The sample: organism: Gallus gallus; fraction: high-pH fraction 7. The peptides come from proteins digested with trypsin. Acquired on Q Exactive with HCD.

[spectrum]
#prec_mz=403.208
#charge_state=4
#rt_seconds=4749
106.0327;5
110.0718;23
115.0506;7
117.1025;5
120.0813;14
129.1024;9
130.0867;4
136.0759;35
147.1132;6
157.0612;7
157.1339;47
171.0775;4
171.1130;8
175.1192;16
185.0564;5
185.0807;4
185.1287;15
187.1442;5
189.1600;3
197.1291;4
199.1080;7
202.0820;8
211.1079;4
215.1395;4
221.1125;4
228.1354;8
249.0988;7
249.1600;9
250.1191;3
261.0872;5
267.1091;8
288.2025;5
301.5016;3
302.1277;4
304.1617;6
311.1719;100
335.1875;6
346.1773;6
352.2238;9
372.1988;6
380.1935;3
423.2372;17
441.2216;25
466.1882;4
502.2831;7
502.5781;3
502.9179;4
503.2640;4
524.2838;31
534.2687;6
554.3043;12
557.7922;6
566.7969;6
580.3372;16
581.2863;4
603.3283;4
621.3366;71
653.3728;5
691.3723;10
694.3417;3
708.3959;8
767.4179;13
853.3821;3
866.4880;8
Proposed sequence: SNYIEHVNVLHER
Assignment confidence: secure
PTMs: none | Monoisotopic mass: 1608.8009 Da | Explained intensity: 25% | Bonds covered: 10 of 12 | From protein: Mitochondria localized glutamic acid rich protein (MGARP, A0A8V0Y0I9) | Position in protein: 73-85 | Measured neutral mass: 1608.803 Da | Order not shown by the fragments: S1-N2, Y3-I4
Marked peaks: imm. Y 136.08 | y3 441.22 | imm. H 110.07 | y1 175.12 | y6 767.42 | y4 554.30 | b2 202.08 | y7 866.49 | y2 304.16 | y9-H2O^2 557.79 | y9^2 566.80 | y8^3 335.19 | y5 653.37 | b2-NH3 185.06 | y3^2 221.11 | internal-IEH 380.19